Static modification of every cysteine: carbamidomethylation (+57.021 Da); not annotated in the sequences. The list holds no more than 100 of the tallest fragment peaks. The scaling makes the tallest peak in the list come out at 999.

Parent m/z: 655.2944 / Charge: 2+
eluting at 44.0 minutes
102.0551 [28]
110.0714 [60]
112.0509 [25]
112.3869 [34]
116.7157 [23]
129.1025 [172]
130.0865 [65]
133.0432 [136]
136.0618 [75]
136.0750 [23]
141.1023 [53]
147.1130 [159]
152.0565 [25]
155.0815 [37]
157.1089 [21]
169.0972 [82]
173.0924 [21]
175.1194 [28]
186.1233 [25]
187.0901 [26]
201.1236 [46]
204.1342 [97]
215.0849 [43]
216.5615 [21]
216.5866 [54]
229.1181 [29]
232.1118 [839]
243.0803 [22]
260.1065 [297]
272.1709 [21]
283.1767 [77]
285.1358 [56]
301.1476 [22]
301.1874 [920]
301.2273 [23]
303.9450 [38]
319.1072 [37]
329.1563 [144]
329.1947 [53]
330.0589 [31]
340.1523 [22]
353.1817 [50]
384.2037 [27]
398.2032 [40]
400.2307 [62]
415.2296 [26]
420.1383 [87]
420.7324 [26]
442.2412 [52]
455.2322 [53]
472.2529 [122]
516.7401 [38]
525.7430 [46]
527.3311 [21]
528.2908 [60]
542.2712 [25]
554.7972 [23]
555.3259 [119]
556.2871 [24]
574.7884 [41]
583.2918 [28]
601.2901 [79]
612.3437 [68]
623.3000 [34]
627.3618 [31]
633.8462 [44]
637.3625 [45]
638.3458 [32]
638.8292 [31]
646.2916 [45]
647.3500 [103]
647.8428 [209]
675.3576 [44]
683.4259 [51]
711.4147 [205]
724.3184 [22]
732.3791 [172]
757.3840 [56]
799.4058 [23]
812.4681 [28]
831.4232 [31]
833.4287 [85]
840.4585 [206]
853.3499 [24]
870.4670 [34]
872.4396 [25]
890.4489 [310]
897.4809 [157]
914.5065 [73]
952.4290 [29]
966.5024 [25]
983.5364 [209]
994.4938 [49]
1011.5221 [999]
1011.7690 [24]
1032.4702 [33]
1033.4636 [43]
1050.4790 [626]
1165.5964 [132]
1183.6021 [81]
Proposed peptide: CVCGTGFQAGPR
Conf.: 99%
Modified residues: only the fixed ones; Monoisotopic mass: 1308.5703 Da; Explained intensity: 32%; Bond coverage: 10 of 11; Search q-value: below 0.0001; Protein's organism: Mus musculus; Order not shown by the fragments: C1-V2
Marked peaks: y1 175.1194, y2 272.1709, y3 329.1947, y4 400.2307, y5 528.2908, y6 675.3576, y7 732.3791, y8 833.4287, y9 890.4489, y10 1050.4790, y10 2+ 525.7430, b2 260.1065, b3 420.1383, y1-H2O 157.1089, y9-H2O 872.4396, y10-H2O 1032.4702, y10-H2O 2+ 516.7401, a1 133.0432, a2 232.1118, p-H2O 2+ 646.2916, internal CGT 319.1072

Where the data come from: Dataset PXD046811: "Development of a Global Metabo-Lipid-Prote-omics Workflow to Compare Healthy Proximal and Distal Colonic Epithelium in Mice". The sample was obtained from Mus musculus. Protease: trypsin. These are HCD spectra acquired on Q Exactive HF-X.